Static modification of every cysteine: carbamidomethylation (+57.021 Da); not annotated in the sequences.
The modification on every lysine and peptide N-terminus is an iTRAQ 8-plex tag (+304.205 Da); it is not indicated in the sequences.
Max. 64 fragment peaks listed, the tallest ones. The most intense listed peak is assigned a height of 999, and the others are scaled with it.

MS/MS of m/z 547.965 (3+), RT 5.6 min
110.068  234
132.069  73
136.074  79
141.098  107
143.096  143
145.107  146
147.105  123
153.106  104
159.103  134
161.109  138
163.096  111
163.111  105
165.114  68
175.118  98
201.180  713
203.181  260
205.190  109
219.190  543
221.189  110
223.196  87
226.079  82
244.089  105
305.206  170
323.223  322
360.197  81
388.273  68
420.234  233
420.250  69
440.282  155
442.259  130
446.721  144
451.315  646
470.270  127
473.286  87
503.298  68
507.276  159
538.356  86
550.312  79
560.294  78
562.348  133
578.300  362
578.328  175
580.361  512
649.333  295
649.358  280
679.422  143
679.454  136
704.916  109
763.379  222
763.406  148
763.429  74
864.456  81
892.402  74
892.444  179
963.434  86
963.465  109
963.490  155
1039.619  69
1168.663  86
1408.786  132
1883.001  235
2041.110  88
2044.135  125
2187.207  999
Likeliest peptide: DSAANEAVEK - 0.99
Modified residues: only the fixed ones; Molecular formula: C55[13C]14H116N18[15N]2O25; Intensity explained: 28%; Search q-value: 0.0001; Taxon: Arachis hypogaea; Observed mass: 1640.873 Da
Fragment annotation: 420.234 b1, 451.315 y1, 507.276 b2, 550.312 a3, 560.294 b3-H2O, 562.348 y2-H2O, 578.300 b3, 580.361 y2, 649.358 b4, 679.422 y3, 763.379 b5, 892.444 b6, 963.465 b7

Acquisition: Sample source (organism): Arachis hypogaea. Sample details: run type: fraction series; material: shell; extract: high-pH reversed-phase peptide fraction; itraq channels: mixed treatment conditions. Enzyme: trypsin. What were the spectra measured on? TripleTOF 5600.